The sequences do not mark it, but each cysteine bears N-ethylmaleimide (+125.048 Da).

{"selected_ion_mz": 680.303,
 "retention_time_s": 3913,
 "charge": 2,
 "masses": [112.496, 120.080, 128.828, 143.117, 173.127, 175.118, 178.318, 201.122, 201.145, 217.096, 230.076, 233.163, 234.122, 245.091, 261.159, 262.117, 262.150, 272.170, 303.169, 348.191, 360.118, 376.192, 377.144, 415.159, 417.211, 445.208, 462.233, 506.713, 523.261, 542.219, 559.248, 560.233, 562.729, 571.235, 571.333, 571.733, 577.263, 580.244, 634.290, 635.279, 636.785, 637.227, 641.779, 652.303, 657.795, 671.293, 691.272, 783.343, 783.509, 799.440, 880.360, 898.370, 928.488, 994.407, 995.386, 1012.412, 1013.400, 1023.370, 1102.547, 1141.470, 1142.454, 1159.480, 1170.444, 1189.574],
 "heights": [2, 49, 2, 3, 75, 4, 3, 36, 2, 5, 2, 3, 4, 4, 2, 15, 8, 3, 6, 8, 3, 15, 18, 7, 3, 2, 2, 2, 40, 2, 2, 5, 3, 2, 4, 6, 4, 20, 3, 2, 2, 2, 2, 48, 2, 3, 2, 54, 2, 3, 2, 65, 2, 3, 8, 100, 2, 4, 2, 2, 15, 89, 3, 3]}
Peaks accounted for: 175.118: y(1) +R, 262.150: y(2) +S, 376.192: y(3) +N, 523.261: y(4) +F, 652.303: y(5) +E, 783.343: y(6) +M, 898.370: y(7) +D, 1012.412: y(8) +N, 506.713: y(8)++, 1159.480: y(9) +F, 580.244: y(9)++, 636.785: y(10)++ +L, 201.122: b(2) +SL, 348.191: b(3) +F, 462.233: b(4) +N, 577.263: b(5) +D, 634.290: y(5)-H2O, 635.279: y(5)-NH3, 880.360: y(7)-H2O, 994.407: y(8)-H2O, 995.386: y(8)-NH3, 1141.470: y(9)-H2O, 1142.454: y(9)-NH3, 571.235: y(9)-H2O++, 571.733: y(9)-NH3++, 445.208: b(4)-NH3, 559.248: b(5)-H2O, 560.233: b(5)-NH3, 691.272: b(6)-NH3, 173.127: a(2), 671.293: prec-H2O++, 230.076: internal ND, 233.163: internal LF-CO, 234.122: internal FN-CO, 261.159: internal LF, 262.117: internal FN, 377.144: internal FND, 120.080: immonium F
What it could be: {"SLFNDMEFNSR": 0.99}
Molecular formula: C58H86N16O20S
Explained intensity: 90%
Backbone bonds with an ion: 10 of 10
Order taken from the database: none

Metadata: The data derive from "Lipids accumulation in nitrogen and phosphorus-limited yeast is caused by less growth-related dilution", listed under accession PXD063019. Organisms in this study: Yarrowia lipolytica and Rhodotorula toruloides. Sample conditions: strain: IFO0880; material: cells; method: label-free data-dependent acquisition, Orbitrap Fusion Lumos. The protease here was trypsin. The data were collected using HCD fragmentation.